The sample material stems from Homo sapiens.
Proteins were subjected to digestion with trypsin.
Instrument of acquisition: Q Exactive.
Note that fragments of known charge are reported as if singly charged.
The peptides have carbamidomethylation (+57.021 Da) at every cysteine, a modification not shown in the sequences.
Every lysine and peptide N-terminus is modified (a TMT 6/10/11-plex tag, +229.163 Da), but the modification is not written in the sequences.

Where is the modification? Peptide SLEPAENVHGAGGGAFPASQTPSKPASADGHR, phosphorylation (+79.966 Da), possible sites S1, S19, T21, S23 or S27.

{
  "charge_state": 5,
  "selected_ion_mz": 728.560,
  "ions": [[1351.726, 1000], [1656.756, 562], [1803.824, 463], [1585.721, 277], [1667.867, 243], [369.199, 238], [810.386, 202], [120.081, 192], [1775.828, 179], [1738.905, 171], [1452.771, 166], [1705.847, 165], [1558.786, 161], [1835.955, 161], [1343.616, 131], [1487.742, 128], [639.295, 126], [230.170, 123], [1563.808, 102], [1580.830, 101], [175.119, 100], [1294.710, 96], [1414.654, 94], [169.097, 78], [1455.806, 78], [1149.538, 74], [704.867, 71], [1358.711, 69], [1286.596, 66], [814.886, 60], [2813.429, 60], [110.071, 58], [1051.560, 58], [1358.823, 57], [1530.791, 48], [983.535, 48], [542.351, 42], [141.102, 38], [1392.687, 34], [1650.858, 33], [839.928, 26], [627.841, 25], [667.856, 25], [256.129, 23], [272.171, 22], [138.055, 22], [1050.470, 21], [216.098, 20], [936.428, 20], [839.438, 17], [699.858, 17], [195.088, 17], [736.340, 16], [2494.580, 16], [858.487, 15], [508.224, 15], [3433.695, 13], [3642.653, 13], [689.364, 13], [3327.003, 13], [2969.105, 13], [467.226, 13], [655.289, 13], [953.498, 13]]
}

Site = S1; peptide = S(+79.97)LEPAENVHGAGGGAFPASQTPSKPASADGHR. b14 at 1585.721, b15 at 1656.756 and b16 at 1803.824 can be explained by S1 but not by S19. b14 at 1585.721, b15 at 1656.756 and b16 at 1803.824 will fit S1 but will not fit T21. S1 fits y11 at 1351.726, b15 at 1656.756 and b16 at 1803.824; the alternative, S23, fails to.

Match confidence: high, 99%
Peak labels: 175.119 -> y1, 369.199 -> y3, 810.386 -> y8, 627.841 -> y10++, 1351.726 -> y11, 1452.771 -> y12, 1580.830 -> y13, 1667.867 -> y14, 1738.905 -> y15, 1835.955 -> y16, 639.295 -> b3, 736.340 -> b4, 936.428 -> b6, 1050.470 -> b7, 1149.538 -> b8, 1286.596 -> b9, 1343.616 -> b10, 1414.654 -> b11, 1585.721 -> b14, 1656.756 -> b15, 1803.824 -> b16, 667.856 -> y11-NH3++, 1563.808 -> y13-NH3, 1051.560 -> b8-H3PO4, 1487.742 -> b14-H3PO4, 1558.786 -> b15-H3PO4, 1705.847 -> b16-H3PO4, 1775.828 -> a16, 141.102 -> internal-PA-CO, 169.097 -> internal-PA, 195.088 -> internal-HG, 216.098 -> internal-SQ, 256.129 -> internal-PAS, 542.351 -> internal-PSK, 110.071 -> immonium H, 120.081 -> immonium F, 230.170 -> cleaved tag